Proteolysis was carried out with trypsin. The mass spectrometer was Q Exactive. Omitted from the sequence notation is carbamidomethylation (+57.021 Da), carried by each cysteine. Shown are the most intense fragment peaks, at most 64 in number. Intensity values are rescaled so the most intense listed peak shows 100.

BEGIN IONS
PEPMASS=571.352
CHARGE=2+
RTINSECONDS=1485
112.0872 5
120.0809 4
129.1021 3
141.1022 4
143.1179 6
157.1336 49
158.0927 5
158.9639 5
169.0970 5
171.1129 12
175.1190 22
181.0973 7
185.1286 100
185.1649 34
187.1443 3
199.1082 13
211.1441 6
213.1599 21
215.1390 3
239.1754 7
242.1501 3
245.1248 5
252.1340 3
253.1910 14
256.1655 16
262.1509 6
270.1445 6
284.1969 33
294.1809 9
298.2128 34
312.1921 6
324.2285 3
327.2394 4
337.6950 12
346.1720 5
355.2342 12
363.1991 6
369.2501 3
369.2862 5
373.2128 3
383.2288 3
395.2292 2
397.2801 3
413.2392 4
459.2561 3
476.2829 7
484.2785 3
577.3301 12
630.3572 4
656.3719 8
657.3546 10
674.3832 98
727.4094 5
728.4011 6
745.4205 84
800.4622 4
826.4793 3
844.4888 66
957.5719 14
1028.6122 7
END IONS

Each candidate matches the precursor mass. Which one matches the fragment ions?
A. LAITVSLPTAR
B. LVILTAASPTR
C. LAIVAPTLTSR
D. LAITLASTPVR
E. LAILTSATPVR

The peptide is LAIVAPTLTSR (C). Matching the b and y ions to the spectrum gives 6 for A, 4 for B, 15 for C, 7 for D and 7 for E.

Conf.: very strong, 99%
Interpreted peaks: 112.09 Imm-R-17; 141.10 internal-AP-28; 143.12 internal-VA-28; 157.13 a2; 158.09 y1-17; 169.10 internal-AP; 171.11 internal-VA; 175.12 y1; 181.10 internal-PT-18; 185.13 b2; 185.16 internal-IV-28; 187.14 internal-TL-28; 199.11 internal-PT; 213.16 internal-IV; 215.14 internal-TL; 245.12 y2-17; 252.13 internal-APT-18; 262.15 y2; 270.14 internal-APT; 284.20 internal-AIV; 294.18 internal-PTL-18; 298.21 b3; 312.19 internal-PTL; 337.70 y6^2; 346.17 y3-17; 355.23 internal-AIVA; 363.20 y3; 369.29 a4; 373.21 y7^2; 383.23 internal-APTL; 397.28 b4; 413.24 internal-PTLT; 459.26 y4-17; 476.28 y4; 577.33 y5; 656.37 y6-18; 657.35 y6-17; 674.38 y6; 727.41 y7-18; 728.40 y7-17; 745.42 y7; 826.48 y8-18; 844.49 y8; 957.57 y9; 1028.61 y10